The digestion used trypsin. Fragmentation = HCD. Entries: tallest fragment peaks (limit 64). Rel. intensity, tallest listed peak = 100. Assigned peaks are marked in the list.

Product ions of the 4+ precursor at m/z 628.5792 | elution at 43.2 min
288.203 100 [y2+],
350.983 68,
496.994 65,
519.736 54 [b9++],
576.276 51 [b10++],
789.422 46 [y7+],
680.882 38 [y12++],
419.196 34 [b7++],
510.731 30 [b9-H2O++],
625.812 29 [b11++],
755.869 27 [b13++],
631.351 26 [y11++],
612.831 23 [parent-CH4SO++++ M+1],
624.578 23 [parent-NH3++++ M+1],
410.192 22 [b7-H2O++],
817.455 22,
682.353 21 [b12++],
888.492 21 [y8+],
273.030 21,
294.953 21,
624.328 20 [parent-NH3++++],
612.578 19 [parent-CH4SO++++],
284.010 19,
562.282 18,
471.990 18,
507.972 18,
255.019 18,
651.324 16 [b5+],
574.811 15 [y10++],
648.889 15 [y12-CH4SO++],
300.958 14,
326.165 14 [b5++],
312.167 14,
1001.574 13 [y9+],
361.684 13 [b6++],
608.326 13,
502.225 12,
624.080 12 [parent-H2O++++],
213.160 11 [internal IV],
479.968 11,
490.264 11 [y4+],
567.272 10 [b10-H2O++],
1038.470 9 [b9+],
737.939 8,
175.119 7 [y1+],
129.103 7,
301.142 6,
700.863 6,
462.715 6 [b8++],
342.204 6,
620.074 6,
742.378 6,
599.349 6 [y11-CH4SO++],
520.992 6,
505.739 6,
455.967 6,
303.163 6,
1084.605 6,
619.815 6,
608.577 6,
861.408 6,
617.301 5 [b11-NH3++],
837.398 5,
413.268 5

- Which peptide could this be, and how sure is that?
  1. ELRDHADSNIVIM[Oxidation]LVGNKSDLR - 99%

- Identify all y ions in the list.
  y1, y2, y4, y7, y8, y9, y10, y11 and y12.

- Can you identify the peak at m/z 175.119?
  Identity of m/z 175.119: y1+ - the last residue (R), charge 1+.

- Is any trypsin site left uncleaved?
  Count: 2. Location: after R3 and K18.